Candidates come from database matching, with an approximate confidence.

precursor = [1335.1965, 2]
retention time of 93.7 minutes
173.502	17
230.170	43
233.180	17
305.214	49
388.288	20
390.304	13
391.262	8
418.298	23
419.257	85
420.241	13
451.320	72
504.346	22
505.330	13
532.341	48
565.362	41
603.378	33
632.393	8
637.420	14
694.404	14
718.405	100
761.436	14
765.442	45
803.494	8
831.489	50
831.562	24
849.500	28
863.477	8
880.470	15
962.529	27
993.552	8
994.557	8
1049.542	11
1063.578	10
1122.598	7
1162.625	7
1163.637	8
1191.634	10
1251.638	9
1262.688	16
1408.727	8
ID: [TMTpro]-NIADLMTQAGVEELDAENK[TMTpro]
Match confidence: 0.99
Modifications: a TMTpro tag on the N-terminus and a TMTpro tag on K19
Formula: C101[13C]14H191N25[15N]4O40S
Mass error: -3.4 ppm
Explained intensity: 70%
Bond coverage: 16 of 18
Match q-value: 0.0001
Protein match: Heat shock factor-binding protein 1 (Hsbp1, Q8K3X8)
Location: 51-69
Precursor neutral mass: 2668.378 Da
Order not shown by the fragments: A9-V11
Fragment matches: 305.214 intact tag, 391.262 a1, 419.257 b1, 451.320 y1, 504.346 a2, 532.341 b2, 565.362 y2, 603.378 b3, 694.404 y3, 718.405 b4, 765.442 y4, 803.494 a5, 831.489 b5, 880.470 y5, 962.529 b6, 993.552 y6, 994.557 y6 isotope, 1063.578 b7, 1122.598 y7, 1163.637 a8, 1191.634 b8, 1251.638 y8

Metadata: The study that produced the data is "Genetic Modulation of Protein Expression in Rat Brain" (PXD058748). This one is from Rattus norvegicus. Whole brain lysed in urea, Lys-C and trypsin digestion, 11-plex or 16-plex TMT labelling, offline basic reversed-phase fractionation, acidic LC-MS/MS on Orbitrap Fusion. Recorded for this sample: material: whole brain. Proteins were proteolysed with trypsin. Mass spectrometer: Orbitrap Fusion. Fragmentation method: HCD.